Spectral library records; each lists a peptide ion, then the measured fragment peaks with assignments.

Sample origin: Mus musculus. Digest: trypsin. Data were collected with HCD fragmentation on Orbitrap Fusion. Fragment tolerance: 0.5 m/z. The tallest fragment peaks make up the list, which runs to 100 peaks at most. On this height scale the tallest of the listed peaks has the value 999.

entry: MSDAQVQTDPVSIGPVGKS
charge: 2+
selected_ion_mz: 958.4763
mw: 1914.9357
544.26[999] <y6>
940.60[771] <y10>
712.08[641]
1284.64[602] <y13>
1285.66[472] <y13 iso1>
1156.60[470] <y12>
744.42[462] <y8>
941.51[430] <y10 iso1>
711.21[389]
632.27[383] <b6>
533.19[361] <b5>
1383.72[354] <y14>
1157.58[349] <y12 iso1>
1384.75[331] <y14 iso1>
1267.70[310]
291.21[300] <y3>
1055.56[290] <y11>
545.25[289] <y6 iso1>
1450.66[247]
487.30[225] <y5>
405.15[219] <b4>
334.06[217] <b3>
976.39[205] <b9>
1449.74[202]
1100.75[200]
745.48[200] <y8 iso1>
1451.65[189]
1056.55[188] <y11 iso1>
1286.66[175]
1452.64[171]
1268.64[168]
713.03[167]
439.30[165]
615.13[161] <b6-NH3>
950.60[160]
422.20[158] <y9^2+>
534.25[153] <b5 iso1>
186.13[146]
657.36[145] <y7>
760.38[144] <b7>
402.20[142]
633.29[141] <b6 iso1>
1385.75[131]
129.13[130]
1172.57[123] <b11>
1158.67[119]
880.83[114]
501.24[114]
315.14[113]
200.05[107]
1266.54[107]
658.34[107]
488.26[105]
1354.65[102] <b13-H2O>
843.42[100] <y9 or b8-H2O>
515.21[94] <b5-H2O>
377.18[92] <a4>
861.42[88] <b8>
614.22[83] <b6-H2O>
1173.56[76] <b11 iso1>
274.09[75] <y3-NH3>
187.13[75]
382.18[74]
1057.57[72]
292.24[69]
1011.52[69]
835.49[67]
204.15[67]
1037.69[66] <y11-H2O>
357.12[65]
1511.78[64] <y15>
1512.74[64] <y15 iso1>
316.13[61]
158.99[59]
841.55[59]
299.19[58]
1372.63[58] <b13>
1373.73[56] <b13 iso1>
800.89[54]
1063.06[54]
147.04[53]
1453.68[51]
169.17[43]
1494.78[41] <y15-NH3>
1513.78[24]
1625.72[23] <b16>
1583.71[18]
1593.36[11]
1626.76[11] <b16 iso1>
1506.63[10]
Certainty: confident

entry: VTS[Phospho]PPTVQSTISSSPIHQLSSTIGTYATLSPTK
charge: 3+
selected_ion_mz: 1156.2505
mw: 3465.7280
1057.39[999]
1034.67[431]
1034.06[315] <y30^3+>
1353.91[184]
1051.59[165] <y20^2+>
1289.45[132] <y25^2+>
1138.86[129] <y22^2+>
1290.35[112]
1502.33[107]
1024.90[92]
1453.52[89] <y28^2+>
646.36[81] <y6>
1344.91[75]
264.21[73]
1038.60[69] <y10>
1403.42[68]
1454.41[66]
1353.08[65]
1195.41[63] <y23^2+>
1139.72[60]
1150.56[55]
1308.70[53]
1345.80[52]
432.29[51] <y4>
1245.85[49]
1551.40[40]
912.48[39]
345.29[39] <y3>
1426.81[38] <y14>
872.31[36]
717.27[36] <y7>
1246.75[35]
1550.54[35] <y30^2+>
1354.76[33]
837.70[32]
1503.30[32]
903.60[31]
881.69[30]
1238.50[28]
902.78[28]
464.25[27] <b5-H3PO4>
815.56[26]
167.07[24]
446.28[24]
880.59[24] <y8>
1230.25[24]
245.18[23]
780.80[23]
1444.71[22]
368.14[21] <b3>
1427.69[21] <y14 iso1>
572.28[20]
774.63[20]
962.58[20]
350.18[20]
647.32[19] <y6 iso1>
575.37[18]
875.64[18]
997.47[17]
981.65[17]
792.43[17]
139.03[17]
201.15[16]
465.20[16]
204.12[16]
661.49[16]
752.01[15]
781.70[15]
183.22[15]
270.20[15]
252.12[15]
592.21[14]
616.44[14]
687.40[14]
365.20[14]
1509.54[14]
173.10[14]
547.35[14]
1541.98[12]
447.18[12]
129.15[12]
367.13[11]
147.08[11]
664.41[11]
522.53[11]
399.23[10]
503.32[10]
Certainty: probable